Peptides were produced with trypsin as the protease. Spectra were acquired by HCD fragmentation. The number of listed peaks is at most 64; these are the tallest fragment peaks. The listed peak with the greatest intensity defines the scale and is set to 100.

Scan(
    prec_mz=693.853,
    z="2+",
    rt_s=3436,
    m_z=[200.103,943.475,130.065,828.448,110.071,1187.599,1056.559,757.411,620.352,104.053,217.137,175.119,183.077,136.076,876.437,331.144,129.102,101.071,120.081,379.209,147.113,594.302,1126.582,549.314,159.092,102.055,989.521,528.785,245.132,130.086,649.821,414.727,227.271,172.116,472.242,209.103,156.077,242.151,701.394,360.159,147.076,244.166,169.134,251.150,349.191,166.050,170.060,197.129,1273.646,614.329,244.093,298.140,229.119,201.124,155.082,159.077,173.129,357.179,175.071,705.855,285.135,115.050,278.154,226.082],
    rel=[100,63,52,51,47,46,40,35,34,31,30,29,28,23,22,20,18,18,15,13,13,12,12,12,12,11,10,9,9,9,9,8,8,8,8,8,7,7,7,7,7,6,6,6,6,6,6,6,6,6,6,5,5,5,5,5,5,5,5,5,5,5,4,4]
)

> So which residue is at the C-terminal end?
Arginine, symbol R.

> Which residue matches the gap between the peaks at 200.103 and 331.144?
The observed gap, 131.041, agrees with the residue mass of methionine (M), 131.040.

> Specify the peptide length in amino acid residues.
The peptide has 12 residues.

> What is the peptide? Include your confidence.
AQMLDAHANFLR
Estimated confidence: 99%

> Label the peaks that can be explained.
y1 175.119, y4 549.314, y5 620.352, y6 757.411, y6^2+ 379.209, y7 828.448, y7^2+ 414.727, y8 943.475, y8^2+ 472.242, y9 1056.559, y9^2+ 528.785, y10 1187.599, y10^2+ 594.302, b2 200.103, b3 331.144, y11-NH3^2+ 649.821, b2-NH3 183.077, internal-LD-CO 201.124, internal-AH 209.103, internal-ML-CO 217.137, internal-LD 229.119, internal-ML 245.132, internal-MLD 360.159, Q immonium 101.071, M immonium 104.053, H immonium 110.071, F immonium 120.081

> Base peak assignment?
You are looking at b2 at m/z 200.103, which corresponds to the first 2 residues (AQ), charge 1+.

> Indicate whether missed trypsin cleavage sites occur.
Zero.

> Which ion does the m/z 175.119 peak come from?
The peak at m/z 175.119 belongs to y1, i.e. the last residue (R), charge 1+.